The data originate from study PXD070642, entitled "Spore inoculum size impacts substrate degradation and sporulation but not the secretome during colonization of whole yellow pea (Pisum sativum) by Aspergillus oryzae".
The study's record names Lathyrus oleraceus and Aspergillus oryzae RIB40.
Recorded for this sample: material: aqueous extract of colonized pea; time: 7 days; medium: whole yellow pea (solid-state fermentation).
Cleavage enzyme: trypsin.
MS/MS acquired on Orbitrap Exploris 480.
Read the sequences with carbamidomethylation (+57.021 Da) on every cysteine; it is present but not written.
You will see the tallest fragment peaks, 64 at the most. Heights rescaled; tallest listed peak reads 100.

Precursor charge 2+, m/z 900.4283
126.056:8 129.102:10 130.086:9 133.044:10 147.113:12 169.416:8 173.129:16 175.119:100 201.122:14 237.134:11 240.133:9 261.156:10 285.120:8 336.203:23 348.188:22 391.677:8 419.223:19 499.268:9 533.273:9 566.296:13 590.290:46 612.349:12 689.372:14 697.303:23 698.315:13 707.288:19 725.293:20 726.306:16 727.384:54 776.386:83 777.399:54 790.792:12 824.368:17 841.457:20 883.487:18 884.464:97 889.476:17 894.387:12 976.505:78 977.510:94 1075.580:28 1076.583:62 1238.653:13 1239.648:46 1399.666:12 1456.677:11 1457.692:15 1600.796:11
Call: VTGSGCYVSISVGNASNK
ID confidence: firm, 99%
Mods: only the fixed ones
Chemical formula: C74H122N22O28S
Error: -5.5 ppm
Matched intensity: 46%
Taxon: Aspergillus oryzae
Order taken from the database: V1-T2, G3-C6, S11-V12
Peak labels: y1 at 147.113 | y2 at 261.156 | y3 at 348.188 | y4 at 419.223 | y5 at 533.273 | y6 at 590.290 | y8 at 776.386 | y9 at 889.476 | y10 at 976.505 | y11 at 1075.580 | y12 at 1238.653 | b2 at 201.122 | b7 at 725.293 | b8 at 824.368 | y1-H2O at 129.102 | y1-NH3 at 130.086 | b3-H2O at 240.133 | b7-H2O at 707.288 | a2 at 173.129 | a7 at 697.303 | imm C(cam) at 133.044 | y10 iso1 at 977.510